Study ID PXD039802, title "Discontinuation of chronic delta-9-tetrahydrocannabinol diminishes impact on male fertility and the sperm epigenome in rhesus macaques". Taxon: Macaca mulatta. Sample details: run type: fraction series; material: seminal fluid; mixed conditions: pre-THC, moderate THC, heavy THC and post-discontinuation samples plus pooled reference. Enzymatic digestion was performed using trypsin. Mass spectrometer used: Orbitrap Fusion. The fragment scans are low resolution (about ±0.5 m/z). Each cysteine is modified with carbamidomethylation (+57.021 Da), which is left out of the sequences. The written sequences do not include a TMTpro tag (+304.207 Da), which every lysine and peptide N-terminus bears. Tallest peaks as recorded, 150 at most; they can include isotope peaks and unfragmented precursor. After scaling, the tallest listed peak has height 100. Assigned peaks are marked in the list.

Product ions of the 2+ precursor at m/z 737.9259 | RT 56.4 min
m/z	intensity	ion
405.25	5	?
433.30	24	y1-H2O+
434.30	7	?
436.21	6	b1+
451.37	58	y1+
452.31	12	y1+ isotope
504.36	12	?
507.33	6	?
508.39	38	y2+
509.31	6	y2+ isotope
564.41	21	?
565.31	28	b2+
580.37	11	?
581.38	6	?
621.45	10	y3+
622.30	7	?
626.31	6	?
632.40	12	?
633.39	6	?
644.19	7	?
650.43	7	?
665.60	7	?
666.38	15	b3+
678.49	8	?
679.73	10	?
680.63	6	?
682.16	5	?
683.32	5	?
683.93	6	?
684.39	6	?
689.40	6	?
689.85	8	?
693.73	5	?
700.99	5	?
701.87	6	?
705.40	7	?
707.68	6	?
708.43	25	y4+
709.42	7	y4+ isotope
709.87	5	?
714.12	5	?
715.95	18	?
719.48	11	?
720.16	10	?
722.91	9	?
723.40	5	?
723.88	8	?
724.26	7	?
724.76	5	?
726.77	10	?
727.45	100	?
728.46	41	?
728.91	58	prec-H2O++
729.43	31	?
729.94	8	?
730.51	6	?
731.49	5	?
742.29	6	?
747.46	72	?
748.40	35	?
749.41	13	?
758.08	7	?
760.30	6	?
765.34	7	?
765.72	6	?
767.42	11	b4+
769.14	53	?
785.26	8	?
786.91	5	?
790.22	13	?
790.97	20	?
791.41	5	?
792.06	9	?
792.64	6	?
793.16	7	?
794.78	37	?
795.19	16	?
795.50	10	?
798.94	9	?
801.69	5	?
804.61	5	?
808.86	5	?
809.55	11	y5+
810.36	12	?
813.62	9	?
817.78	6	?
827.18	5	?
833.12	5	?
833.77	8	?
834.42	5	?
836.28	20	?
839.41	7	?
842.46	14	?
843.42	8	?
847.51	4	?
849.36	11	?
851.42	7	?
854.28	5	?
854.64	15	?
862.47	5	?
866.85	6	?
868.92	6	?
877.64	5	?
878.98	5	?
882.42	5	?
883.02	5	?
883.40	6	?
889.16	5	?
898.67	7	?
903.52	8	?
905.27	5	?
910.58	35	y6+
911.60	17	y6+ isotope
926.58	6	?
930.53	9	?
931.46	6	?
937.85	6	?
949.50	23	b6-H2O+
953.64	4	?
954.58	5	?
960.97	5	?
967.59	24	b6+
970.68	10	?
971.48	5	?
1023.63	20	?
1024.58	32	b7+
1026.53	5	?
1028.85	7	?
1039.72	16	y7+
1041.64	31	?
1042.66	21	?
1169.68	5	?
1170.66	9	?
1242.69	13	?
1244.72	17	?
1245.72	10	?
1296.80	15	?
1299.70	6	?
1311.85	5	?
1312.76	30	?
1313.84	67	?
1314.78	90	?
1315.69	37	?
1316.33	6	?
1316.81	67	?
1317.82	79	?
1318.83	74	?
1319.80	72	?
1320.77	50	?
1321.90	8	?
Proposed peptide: METTSIGK
Est. probability: 99%
Mods: only the fixed ones | Chemical formula: C51[13C]14H113N11[15N]4O20S | Explained intensity: 20% | Observed mass: 1473.837 Da | Peptide ends: one end was not made by the enzyme